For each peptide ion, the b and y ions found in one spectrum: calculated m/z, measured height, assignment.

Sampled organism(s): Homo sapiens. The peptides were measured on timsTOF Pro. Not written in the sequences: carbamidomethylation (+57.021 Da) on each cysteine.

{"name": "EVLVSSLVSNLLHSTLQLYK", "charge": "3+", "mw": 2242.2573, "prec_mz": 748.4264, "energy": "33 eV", "mz_array": [342.202,858.488,902.004,951.538,1008.080,1215.710], "intensity_array": [59,78,71,81,72,100], "annotation": ["b3","y15++","y16++","y17++","y18++","y10"]}

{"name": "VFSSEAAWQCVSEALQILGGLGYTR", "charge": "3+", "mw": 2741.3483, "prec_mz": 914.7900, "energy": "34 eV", "mz_array": [439.230,496.251,631.367,666.357,692.325,723.378,836.462,878.404,949.547,1006.463,1026.023], "intensity_array": [67,50,70,59,89,95,23,35,21,64,100], "annotation": ["y3","y4","y12++","y6","b7","y7","y8","b8","y9","b9","y18++"]}

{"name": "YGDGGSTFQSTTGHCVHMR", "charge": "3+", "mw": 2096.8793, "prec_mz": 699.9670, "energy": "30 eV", "mz_array": [221.092,306.159,336.119,393.140,443.218,448.703,450.162,499.226,537.194,542.287,549.750,593.266,638.242,657.296,702.317,730.830,781.354,785.310,824.870,839.376,853.380,881.891,896.398,896.871,913.369,939.404,962.391,967.915,997.445,1098.493,1101.448,1185.525,1259.517,1313.584], "intensity_array": [55,58,99,25,35,17,17,25,12,31,19,13,19,45,25,33,100,12,68,9,47,77,17,15,13,58,19,28,18,17,6,14,2,5], "annotation": ["b2","y2","b3","b4","y3","y7++","b5","y8++","b6","y4","y9++","y10++","b7","y11++","y5","y12++","y13++","b8","y14++","y6","y15++","y16++","y7","b17++","b9","y17++","b18++","y18++","y8","y9","b11","y10","b13","y11"]}

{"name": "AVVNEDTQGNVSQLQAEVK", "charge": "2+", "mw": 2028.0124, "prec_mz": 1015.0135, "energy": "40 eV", "mz_array": [375.224,446.261,513.267,574.320,687.404,729.341,815.462,857.400,902.494,1001.563,1028.464,1127.533,1172.627,1300.686,1401.733], "intensity_array": [62,69,96,28,71,68,61,40,15,38,83,44,45,100,36], "annotation": ["y3","y4","b5","y5","y6","b7","y7","b8","y8","y9","b10","b11","y11","y12","y13"]}

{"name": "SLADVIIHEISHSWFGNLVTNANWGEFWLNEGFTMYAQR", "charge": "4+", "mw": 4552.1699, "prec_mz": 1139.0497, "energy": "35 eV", "mz_array": [303.178,374.215,537.278,769.366,916.435,973.456,1017.962,1110.576,1203.116,1216.542,1381.688], "intensity_array": [69,76,53,68,68,55,85,81,38,60,100], "annotation": ["y2","y3","y4","y6","y7","y8","y16++","b20++","b22++","y10","b25++"]}

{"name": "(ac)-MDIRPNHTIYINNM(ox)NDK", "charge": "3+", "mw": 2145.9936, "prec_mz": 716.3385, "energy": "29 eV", "mz_array": [289.085,376.183,453.716,504.240,523.218,558.270,560.782,621.295,637.261,642.314,689.825,698.856,746.846,751.304,755.877,769.366,795.372,812.899,864.388,906.425,929.965,943.438,1007.473,1027.451,1140.535], "intensity_array": [60,45,51,100,22,81,49,34,47,60,45,56,64,60,34,42,40,47,68,29,34,49,33,72,47], "annotation": ["b2","y3","b7++","b8++","y4","b4","b9++","y10++","y5","b10++","y11++","b11++","y12++","y6","b12++","b6","y13++","b13++","y7","b7","y15++","b15++","b8","y8","y9"]}

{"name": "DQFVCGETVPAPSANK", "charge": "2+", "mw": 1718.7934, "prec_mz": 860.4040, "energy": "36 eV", "mz_array": [244.093,391.161,419.225,490.230,516.278,650.260,684.367,707.282,783.436,836.324,884.484,1013.526,1036.440,1070.548,1230.578], "intensity_array": [64,35,25,59,34,19,100,43,36,53,24,30,36,44,22], "annotation": ["b2","b3","y4","b4","y5","b5","y7","b6","y8","b7","y9","y10","b9","y11","y12"]}

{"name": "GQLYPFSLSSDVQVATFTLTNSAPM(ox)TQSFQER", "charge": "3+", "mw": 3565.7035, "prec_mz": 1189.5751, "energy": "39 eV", "mz_array": [432.220,462.235,570.261,605.780,666.321,706.356,794.379,813.383,863.907,895.427,906.472,987.965,1139.515,1210.552,1287.611,1411.627,1512.675], "intensity_array": [32,100,29,20,28,6,45,32,50,20,59,41,23,25,50,64,34], "annotation": ["y3","b4","y9++","y10++","y5","b6","y6","y14++","y15++","y7","b8","y17++","y9","y10","y23++","y12","y13"]}

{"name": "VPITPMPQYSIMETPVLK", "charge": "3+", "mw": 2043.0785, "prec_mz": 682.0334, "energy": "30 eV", "mz_array": [310.213,768.894,864.465,867.944,924.486], "intensity_array": [28,100,55,50,84], "annotation": ["b3","y13++","b8","y15++","y16++"]}

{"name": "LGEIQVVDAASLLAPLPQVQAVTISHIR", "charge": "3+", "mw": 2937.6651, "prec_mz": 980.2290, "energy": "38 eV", "mz_array": [512.294,512.799,640.366,674.888,726.426,779.957,815.475,872.017,925.499,928.559,1007.594,1083.568,1150.160,1263.724], "intensity_array": [72,89,49,10,36,82,67,92,45,42,100,45,98,62], "annotation": ["y4","y9++","b6","y12++","y6","y14++","y15++","y16++","b9","y17++","y19++","b11","y22++","y24++"]}

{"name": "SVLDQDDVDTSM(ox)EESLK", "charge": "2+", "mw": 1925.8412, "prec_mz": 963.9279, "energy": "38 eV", "mz_array": [415.219,476.271,658.304,940.429,987.427,1055.456,1154.525,1269.552,1384.578,1627.664], "intensity_array": [63,31,69,58,41,95,33,64,100,73], "annotation": ["b4","y4","b6","y8","b9","y9","y10","y11","y12","y14"]}

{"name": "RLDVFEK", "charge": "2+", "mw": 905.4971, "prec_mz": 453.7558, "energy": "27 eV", "mz_array": [385.219,423.224,484.288,522.292,631.356,750.403,760.399], "intensity_array": [100,78,68,65,57,33,53], "annotation": ["b3","y3","b4","y4","b5","y6","b6"]}

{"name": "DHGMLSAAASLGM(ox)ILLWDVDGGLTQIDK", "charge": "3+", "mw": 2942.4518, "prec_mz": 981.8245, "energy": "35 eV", "mz_array": [604.330,686.323,712.308,742.865,774.436,799.407,831.457,946.484,949.961,1045.546,1045.552,1057.008,1160.579,1341.667], "intensity_array": [8,100,64,84,24,78,65,59,65,36,46,85,41,55], "annotation": ["y5","b14++","b7","b15++","y7","b16++","y8","y9","b18++","y19++","y10","b20++","y11","b26++"]}

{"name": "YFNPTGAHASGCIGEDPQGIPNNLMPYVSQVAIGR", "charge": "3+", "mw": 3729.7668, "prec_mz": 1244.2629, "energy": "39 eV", "mz_array": [232.140,416.262,730.421,829.489,829.938,914.991,1036.960,1089.605,1220.646,1256.072], "intensity_array": [58,26,18,83,100,55,66,26,23,30], "annotation": ["y2","y4","y7","y8","y15++","y17++","b20++","y10","y11","b24++"]}